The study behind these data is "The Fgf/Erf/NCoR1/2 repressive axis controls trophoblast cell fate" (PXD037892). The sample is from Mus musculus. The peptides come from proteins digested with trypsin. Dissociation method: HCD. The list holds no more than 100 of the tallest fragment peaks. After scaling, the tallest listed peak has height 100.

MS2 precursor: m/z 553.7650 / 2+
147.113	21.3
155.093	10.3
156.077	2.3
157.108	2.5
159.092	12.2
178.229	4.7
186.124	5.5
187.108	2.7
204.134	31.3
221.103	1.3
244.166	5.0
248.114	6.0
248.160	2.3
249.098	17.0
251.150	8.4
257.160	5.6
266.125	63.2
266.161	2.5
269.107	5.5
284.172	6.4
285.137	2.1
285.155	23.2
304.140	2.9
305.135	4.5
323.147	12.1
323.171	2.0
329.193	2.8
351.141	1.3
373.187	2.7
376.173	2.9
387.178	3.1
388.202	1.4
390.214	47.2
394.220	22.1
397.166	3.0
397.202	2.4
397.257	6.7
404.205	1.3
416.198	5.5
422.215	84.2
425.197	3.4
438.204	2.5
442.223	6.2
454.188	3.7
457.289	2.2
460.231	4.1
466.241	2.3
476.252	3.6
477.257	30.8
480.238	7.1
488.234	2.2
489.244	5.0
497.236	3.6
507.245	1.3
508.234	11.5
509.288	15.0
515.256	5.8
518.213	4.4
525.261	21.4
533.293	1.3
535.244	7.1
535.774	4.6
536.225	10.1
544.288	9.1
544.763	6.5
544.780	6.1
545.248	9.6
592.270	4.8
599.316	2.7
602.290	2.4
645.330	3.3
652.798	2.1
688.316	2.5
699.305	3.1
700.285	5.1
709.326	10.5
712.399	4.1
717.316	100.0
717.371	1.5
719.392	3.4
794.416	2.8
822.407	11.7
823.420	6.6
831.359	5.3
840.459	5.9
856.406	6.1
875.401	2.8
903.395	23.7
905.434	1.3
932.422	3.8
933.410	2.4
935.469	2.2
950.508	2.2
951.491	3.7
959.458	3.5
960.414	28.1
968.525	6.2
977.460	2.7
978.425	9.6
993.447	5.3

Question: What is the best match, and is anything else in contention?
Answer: {"RQTESDWGK": "99%"}

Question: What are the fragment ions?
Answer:
- y1, 147.113
- y2, 204.134
- y3, 390.214
- y5, 592.270
- b4, 515.256
- b5, 602.290
- b6, 717.316
- b7, 903.395
- b8, 960.414
- y2-H2O, 186.124
- y2-NH3, 187.108
- y3-NH3, 373.187
- b6-H2O, 699.305
- b6-NH3, 700.285
- a7, 875.401
- a8, 932.422
- prec-H2O^2, 544.763
- prec-NH3^2, 545.248
- immonium W, 159.092